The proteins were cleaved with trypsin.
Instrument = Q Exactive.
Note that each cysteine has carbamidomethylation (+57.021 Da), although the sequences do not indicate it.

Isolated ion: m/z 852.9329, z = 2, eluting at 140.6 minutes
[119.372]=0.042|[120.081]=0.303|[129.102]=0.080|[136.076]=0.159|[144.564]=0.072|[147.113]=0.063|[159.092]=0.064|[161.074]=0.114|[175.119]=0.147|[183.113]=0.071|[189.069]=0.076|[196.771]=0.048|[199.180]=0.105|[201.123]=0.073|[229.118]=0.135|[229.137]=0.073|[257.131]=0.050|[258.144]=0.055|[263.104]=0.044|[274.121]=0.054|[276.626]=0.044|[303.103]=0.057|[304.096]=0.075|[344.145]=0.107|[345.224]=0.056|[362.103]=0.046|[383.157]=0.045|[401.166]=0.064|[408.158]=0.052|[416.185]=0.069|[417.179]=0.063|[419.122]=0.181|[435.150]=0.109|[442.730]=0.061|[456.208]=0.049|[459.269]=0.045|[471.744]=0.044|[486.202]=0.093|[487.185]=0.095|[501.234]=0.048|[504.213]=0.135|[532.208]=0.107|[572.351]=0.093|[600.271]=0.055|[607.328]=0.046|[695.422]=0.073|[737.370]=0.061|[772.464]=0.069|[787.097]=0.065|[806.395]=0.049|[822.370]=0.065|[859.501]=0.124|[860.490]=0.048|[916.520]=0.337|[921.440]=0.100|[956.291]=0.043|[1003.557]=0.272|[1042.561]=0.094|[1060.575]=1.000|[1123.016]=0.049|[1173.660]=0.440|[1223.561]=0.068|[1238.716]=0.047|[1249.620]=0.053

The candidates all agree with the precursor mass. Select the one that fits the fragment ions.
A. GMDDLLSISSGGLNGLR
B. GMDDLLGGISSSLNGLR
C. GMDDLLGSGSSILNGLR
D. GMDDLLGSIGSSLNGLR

Selected: C, GMDDLLGSGSSILNGLR. The matched b and y ions number 10 for A, 11 for B, 14 for C and 12 for D.

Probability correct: 0.99
Annotation:
175.119,y(1) +R
345.224,y(3) +GL
459.269,y(4) +N
572.351,y(5) +L
772.464,y(7) +SI
859.501,y(8) +S
916.520,y(9) +G
1003.557,y(10) +S
1060.575,y(11) +G
1173.660,y(12) +L
189.069,b(2) +GM
304.096,b(3) +D
419.122,b(4) +D
532.208,b(5) +L
1042.561,y(11)-H2O
161.074,a(2)
504.213,a(5)
183.113,internal SI-H2O
201.123,internal SI
229.118,internal DL
258.144,internal LGS
344.145,internal DDL
362.103,internal MDD